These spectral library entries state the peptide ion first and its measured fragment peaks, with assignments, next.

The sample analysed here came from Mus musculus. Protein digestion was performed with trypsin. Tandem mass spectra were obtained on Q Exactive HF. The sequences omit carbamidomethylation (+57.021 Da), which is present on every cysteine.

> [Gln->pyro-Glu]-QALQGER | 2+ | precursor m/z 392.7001
101.071 19 imm Q
102.055 2 imm E
110.071 2
113.071 12
115.086 2
116.071 2
120.081 9
124.039 99
126.055 7
129.102 12
130.086 2
131.117 9
136.076 2
141.066 7
141.102 4
147.112 7
149.023 19
152.016 6
154.049 1
155.081 10 a2
156.076 5
157.133 2
158.092 7 y1-NH3
159.076 2
159.113 2
167.033 2
167.117 2
169.097 4
171.076 2
173.128 4
175.119 40 y1
183.076 8 b2
188.037 40
189.086 8
195.113 1
199.071 1
201.123 15
205.064 22
210.025 19
214.241 9
215.921 1
217.082 4
225.122 1
226.118 2
227.605 5
228.170 2
229.101 1
236.118 12 y4-H2O++
241.657 12
242.148 10
244.165 4
245.124 2 y4++
255.145 2
261.157 1
268.165 9 a3
275.207 2
278.658 2
283.143 1
287.135 2 y2-NH3
290.183 42
293.153 6 y5-NH3++
296.160 12 b3
301.666 5 y5++
304.160 5 y2
313.187 6 internal-ALQ
315.127 1 internal-QGE
326.144 8
332.107 4
343.171 4 y3-H2O
343.529 2
361.182 97 y3
368.228 2
372.223 7
384.217 4
385.254 14
419.237 13
422.276 2
423.259 2
453.214 2
454.203 3
465.281 5
471.230 7 y4-H2O
472.213 43 y4-NH3
482.307 27
489.240 58 y4
491.239 2
497.253 1
504.287 2
504.790 4
513.290 2
519.329 2
556.307 7
561.349 2
562.332 3
567.288 5
579.360 100
597.353 1
602.323 5 y5
628.359 1
631.376 2
Assignment confidence: secure, 98%

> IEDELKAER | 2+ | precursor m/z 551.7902
101.071 4
102.055 9 imm E
116.071 11
120.080 3
128.107 3
129.102 28
130.087 4
134.045 13
136.076 4
143.118 11
147.113 10
152.057 3
159.076 4
167.082 3
170.239 3
175.119 33 y1
197.128 4
199.071 3
199.144 4
200.103 3
214.301 6
214.313 11
215.139 67 a2
227.103 5
240.134 3
242.185 3 internal-LK
243.133 34 b2
244.093 3
244.165 3
245.077 19 internal-ED
249.097 3
271.139 3
304.162 3 y2
335.172 3
341.218 11
358.160 19 b3
364.208 10 y6-H2O++
374.119 9 internal-EDE
375.198 30 y3
430.727 44 y7++
450.198 10
486.243 39 y8-H2O++
487.202 11 b4
495.249 51 y8++
503.293 38 y4
524.262 4
533.271 4
543.265 4
588.784 4
597.790 10
605.325 5
615.347 13
616.380 33 y5
686.384 3
745.420 24 y6
746.414 3
773.412 4
838.427 4
860.446 100 y7
877.387 3
931.482 4
971.480 3 y8-H2O
989.488 53 y8
Assignment confidence: secure, 99%

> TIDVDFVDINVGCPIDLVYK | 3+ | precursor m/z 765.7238
101.071 11
110.072 3
120.081 14 imm F
129.102 9 y1-H2O
130.086 4 y1-NH3
133.043 21 imm C(cam)
133.061 3
136.076 13 imm Y
143.118 2
147.113 12 y1
175.119 2
183.149 12 internal-PI-CO
186.124 14 internal-NV-CO
187.108 10 internal-DV-CO
187.144 100 a2
190.066 2 internal-GC-CO
199.181 2
201.033 3
201.124 14 internal-ID-CO
211.144 6 internal-PI
214.119 12 internal-NV
215.103 8 internal-DV
215.139 29 b2
218.059 4 internal-GC
218.099 3
228.134 11 internal-IN
229.118 13 internal-ID
235.108 6 internal-DF-CO
263.103 10 internal-DF
271.138 3 internal-NVG
292.166 3 y2-H2O
310.177 18 y2
312.153 3 b3-H2O
326.170 24 internal-PID
328.186 3 internal-IDV
330.129 14 internal-DVD
330.166 27 b3
343.158 11 internal-DIN
353.181 6
362.171 15 internal-VDF
400.249 2
401.241 7 a4
409.245 9 y3
411.263 3
424.254 19 y7++
424.749 10
429.234 7 b4
430.231 2
439.255 23 internal-PIDL
442.229 9 internal-VDIN
443.219 2
477.196 20 internal-DVDF
486.197 2
495.260 2 y8-H2O++
504.269 3 y8++
510.331 6
522.331 12 y4
526.253 3 b5-H2O
538.326 16 internal-PIDLV
544.265 10 b5
558.264 2
560.236 3
576.268 7
590.277 7
637.354 17 y5
656.309 7
659.306 4
673.310 13 b6-H2O
677.307 2
691.316 15
698.352 2
701.395 2
737.359 3
750.438 6 y6
755.369 8
756.381 2
772.393 5 b7-H2O
773.386 6
790.392 8 b7
791.409 2
803.385 3
804.376 6
806.358 3
847.492 64 y7
874.482 2
905.420 22 b8
918.423 3
1000.490 3 b9-H2O
1007.518 15 y8
1017.476 3
1018.503 3 b9
1064.543 61 y9
1067.525 2
1115.499 3
1163.605 9 y10
1165.619 3
1261.606 2
1277.635 7 y11
1488.697 2
1791.316 2
Assignment confidence: secure, 99%

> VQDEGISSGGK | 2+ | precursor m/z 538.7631
101.071 3 imm Q
102.055 10 imm E
110.072 100
112.087 4
115.087 4
117.102 36
120.081 4
127.087 24
129.102 65 y1-H2O
129.251 3
130.086 14 y1-NH3
136.076 64
143.118 3
147.113 21 y1
149.045 14
155.082 14
155.093 3
157.097 6
158.092 11
167.056 20
169.053 4
171.994 4
173.128 47
175.119 41
183.113 5
193.097 90
199.180 22
200.139 4 a2
201.123 12
204.134 11 y2
210.026 18
211.107 19 b2-NH3
212.103 11
213.087 4
221.090 25
225.098 4
226.118 4
227.066 5
228.134 31 b2
239.094 5
240.098 6
244.093 10
249.098 6
261.155 15 y3
272.134 3
272.171 14
278.111 5
281.052 4
283.049 13
289.187 6
299.062 55
301.027 7
301.059 66
302.097 10 internal-DEG
346.976 6
348.187 14 y4
361.026 6
362.175 11
387.157 4
404.188 10
413.128 5
416.040 5
417.034 38
417.246 5
435.221 42 y5
437.723 4
471.262 4
474.234 5
480.226 27 y10-H2O++
488.281 21
498.229 4
506.282 5
530.746 15
531.232 4
557.299 4
605.327 29 y7
609.311 4
626.287 31
631.372 5
637.260 6
716.353 6 y8-H2O
718.359 4
719.338 5
723.338 28
725.269 4
734.362 13 y8
752.282 34
798.457 5
799.437 4
800.314 5
831.373 12 y9-H2O
840.300 12
848.380 16
849.393 73 y9
857.330 37
876.401 22
889.336 12
923.419 11
960.421 14 y10-NH3
961.437 6
Assignment confidence: secure, 99%